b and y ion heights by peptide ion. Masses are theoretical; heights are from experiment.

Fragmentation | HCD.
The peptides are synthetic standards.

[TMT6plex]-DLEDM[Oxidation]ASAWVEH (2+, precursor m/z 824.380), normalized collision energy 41
[156.077, 100] [y1]
[285.119, 17] [y2]
[345.197, 25] [b1]
[384.188, 7] [y3]
[458.281, 14] [b2]
[570.267, 2] [y4]
[587.324, 20] [b3]
[702.351, 56] [b4]
[849.386, 7] [b5]
[920.423, 4] [b6]
[1007.455, 7] [b7]
[1078.492, 6] [b8]

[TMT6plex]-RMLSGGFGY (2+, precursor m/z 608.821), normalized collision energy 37
[182.081, 100] [y1]
[239.103, 76] [y2]
[359.218, 5] [b4 2+]
[386.171, 5] [y3]
[386.271, 17] [b1]
[387.728, 9] [b5 2+]
[416.239, 52] [b6 2+]
[489.773, 36] [b7 2+]
[517.312, 7] [b2]
[518.284, 44] [b8 2+]
[630.396, 5] [b3]
[717.428, 6] [b4]
[774.449, 24] [b5]
[831.471, 89] [b6]
[978.539, 20] [b7]
[1035.561, 27] [b8]

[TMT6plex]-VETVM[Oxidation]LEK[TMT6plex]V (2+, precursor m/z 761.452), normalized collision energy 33
[329.239, 100] [b1]
[458.281, 74] [b2]
[475.344, 62] [y2]
[559.329, 42] [b3]
[604.387, 30] [y3]
[658.397, 74] [b4]
[702.912, 54] [b8 2+]
[717.471, 35] [y4]
[805.433, 22] [b5]
[864.506, 18] [y5]
[918.517, 12] [b6]
[1047.559, 15] [b7]
[1064.622, 21] [y7]
[1193.665, 22] [y8]

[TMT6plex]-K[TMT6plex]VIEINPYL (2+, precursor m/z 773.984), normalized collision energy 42
[295.165, 15] [y2]
[392.218, 8] [y3]
[464.815, 100] [b4 2+]
[521.357, 22] [b5 2+]
[578.379, 43] [b6 2+]
[587.428, 23] [b1]
[626.905, 3] [b7 2+]
[686.497, 14] [b2]
[799.581, 10] [b3]
[928.623, 23] [b4]
[1041.707, 4] [b5]
[1155.750, 9] [b6]

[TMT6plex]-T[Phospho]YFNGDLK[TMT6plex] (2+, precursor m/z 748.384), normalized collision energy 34
[376.276, 50] [y1]
[411.184, 28] [b1]
[489.360, 100] [y2]
[574.248, 3] [b2]
[604.387, 8] [y3]
[661.408, 23] [y4]
[721.316, 3] [b3]
[775.451, 28] [y5]
[835.359, 3] [b4]
[922.520, 26] [y6]
[1007.407, 8] [b6]
[1085.583, 32] [y7]
[1120.491, 2] [b7]

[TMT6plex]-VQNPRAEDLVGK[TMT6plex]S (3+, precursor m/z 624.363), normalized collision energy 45
[329.239, 66] [b1]
[412.751, 23] [b5 2+]
[457.297, 73] [b2]
[463.308, 18] [y2]
[512.790, 19] [b7 2+]
[520.329, 88] [y3]
[570.304, 98] [b8 2+]
[571.340, 100] [b3]
[619.398, 40] [y4]
[626.846, 8] [b9 2+]
[650.875, 7] [y10 2+]
[668.393, 7] [b4]
[676.380, 6] [b10 2+]
[704.891, 4] [b11 2+]
[707.896, 2] [y11 2+]
[732.482, 35] [y5]
[771.925, 4] [y12 2+]
[824.494, 2] [b5]
[847.509, 11] [y6]
[976.551, 7] [y7]
[1047.588, 7] [y8]
[1139.601, 14] [b8]
[1252.685, 4] [b9]
[1408.775, 2] [b11]

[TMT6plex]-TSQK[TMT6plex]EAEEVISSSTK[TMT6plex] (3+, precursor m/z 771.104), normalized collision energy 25
[681.369, 50] [b8 2+]
[730.904, 100] [b9 2+]
[738.419, 100] [y5]
[787.445, 100] [b10 2+]